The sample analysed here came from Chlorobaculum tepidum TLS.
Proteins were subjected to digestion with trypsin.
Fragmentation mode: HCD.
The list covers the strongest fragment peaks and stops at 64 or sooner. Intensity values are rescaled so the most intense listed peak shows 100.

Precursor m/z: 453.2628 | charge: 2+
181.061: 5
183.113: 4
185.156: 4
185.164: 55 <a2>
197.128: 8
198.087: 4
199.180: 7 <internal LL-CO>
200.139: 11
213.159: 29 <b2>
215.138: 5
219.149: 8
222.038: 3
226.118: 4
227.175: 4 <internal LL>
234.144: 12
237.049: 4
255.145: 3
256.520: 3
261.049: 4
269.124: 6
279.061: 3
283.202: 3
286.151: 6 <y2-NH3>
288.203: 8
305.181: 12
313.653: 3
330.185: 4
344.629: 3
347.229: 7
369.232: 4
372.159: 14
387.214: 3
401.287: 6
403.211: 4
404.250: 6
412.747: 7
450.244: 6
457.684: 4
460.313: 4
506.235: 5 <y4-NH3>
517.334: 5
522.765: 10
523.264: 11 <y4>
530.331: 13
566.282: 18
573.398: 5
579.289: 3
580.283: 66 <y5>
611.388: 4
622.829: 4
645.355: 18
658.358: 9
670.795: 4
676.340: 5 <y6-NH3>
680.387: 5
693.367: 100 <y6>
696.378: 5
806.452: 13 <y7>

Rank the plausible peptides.
VLLGGYQR
Confidence: confident

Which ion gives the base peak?
m/z 693.367 corresponds to y6, i.e. the last 6 residues (LGGYQR), charge 1+.